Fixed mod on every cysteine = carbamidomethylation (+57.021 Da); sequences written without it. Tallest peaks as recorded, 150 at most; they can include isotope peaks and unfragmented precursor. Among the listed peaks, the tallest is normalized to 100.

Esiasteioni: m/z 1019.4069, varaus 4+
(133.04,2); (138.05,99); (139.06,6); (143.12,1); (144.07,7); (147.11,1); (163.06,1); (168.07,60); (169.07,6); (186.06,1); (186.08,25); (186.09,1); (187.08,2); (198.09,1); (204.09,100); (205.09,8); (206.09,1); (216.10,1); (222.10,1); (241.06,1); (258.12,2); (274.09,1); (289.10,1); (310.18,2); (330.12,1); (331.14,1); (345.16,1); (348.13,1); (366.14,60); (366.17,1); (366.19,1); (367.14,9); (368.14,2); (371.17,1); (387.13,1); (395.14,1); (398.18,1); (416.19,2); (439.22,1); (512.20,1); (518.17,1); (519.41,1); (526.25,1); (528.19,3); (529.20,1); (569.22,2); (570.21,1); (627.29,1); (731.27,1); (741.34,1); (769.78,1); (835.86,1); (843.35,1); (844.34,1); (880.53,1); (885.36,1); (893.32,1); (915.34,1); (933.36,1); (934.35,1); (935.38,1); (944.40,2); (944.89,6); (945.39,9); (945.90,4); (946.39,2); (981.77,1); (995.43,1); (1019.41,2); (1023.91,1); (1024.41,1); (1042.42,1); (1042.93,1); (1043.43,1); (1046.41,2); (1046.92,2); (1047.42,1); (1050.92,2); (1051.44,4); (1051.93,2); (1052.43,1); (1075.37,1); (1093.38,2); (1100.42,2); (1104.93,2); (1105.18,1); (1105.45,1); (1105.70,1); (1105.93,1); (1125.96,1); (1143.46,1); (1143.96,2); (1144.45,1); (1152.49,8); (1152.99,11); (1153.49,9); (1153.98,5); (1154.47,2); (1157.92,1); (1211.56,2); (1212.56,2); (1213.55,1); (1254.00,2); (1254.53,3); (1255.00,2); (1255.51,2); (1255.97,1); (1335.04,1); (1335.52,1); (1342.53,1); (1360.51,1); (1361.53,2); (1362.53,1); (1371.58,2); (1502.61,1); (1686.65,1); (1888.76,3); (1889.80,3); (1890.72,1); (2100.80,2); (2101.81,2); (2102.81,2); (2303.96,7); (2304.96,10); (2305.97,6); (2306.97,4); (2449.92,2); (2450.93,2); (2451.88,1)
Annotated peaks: y2 +YK 310.18 | b2 +AW 258.12 | b4 +GT 416.19 | b9 1093.38 | b9-H2O 1075.37 | HexNAc fragment 138.05 | HexNAc fragment 144.07 | HexNAc-2H2O 168.07 | HexNAc-H2O 186.08 | HexNAc 204.09 | HexHexNAc 366.14 | Hex2HexNAc 528.19 | Y4 3+ 944.40 | Y0 2+ 1050.92 | Y1 2+ 1152.49 | Y2 2+ 1254.00 | Y1 2303.96 | NT-H2O internal 198.09 | NT internal 216.10 | WGT internal 345.16 | PCE internal 387.13 | imm. C(cam) 133.04 | HexNAc fragment isotope 139.06 | HexNAc-2H2O isotope 169.07 | HexNAc-H2O isotope 187.08 | HexNAc isotope 205.09 | HexNAc 2nd isotope 206.09 | HexHexNAc isotope 367.14 | HexHexNAc 2nd isotope 368.14 | Hex2HexNAc isotope 529.20 | Y1 2+ isotope 1152.99 | Y1 2+ 2nd isotope 1153.49 | Y1 isotope 2304.96 | Y1 2nd isotope 2305.97 | Y1 3rd isotope 2306.97
Potential peptides:
1. AWGTPCEMCPAVNTSEYK with an N-glycan of about 1972 Da, composition not settled, taking the precursor as the M+2 isotope peak: high, 90%
Precursor neutral mass: 4073.598 Da

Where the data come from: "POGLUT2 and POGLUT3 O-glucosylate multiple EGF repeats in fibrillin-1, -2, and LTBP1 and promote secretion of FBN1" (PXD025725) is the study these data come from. This sample is of Homo sapiens origin. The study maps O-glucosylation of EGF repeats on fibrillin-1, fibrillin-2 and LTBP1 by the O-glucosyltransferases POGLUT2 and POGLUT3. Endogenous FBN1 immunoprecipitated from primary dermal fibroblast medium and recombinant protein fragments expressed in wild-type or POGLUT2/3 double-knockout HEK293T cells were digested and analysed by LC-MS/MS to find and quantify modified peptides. The sample: strain: HEK293T; material: recombinant protein purified from conditioned medium; genotype: POGLUT2 and POGLUT3 double knockout; protein: FBN1 C-terminal fragment. The proteins were cleaved with trypsin. Run on Q Exactive, fragmented with HCD.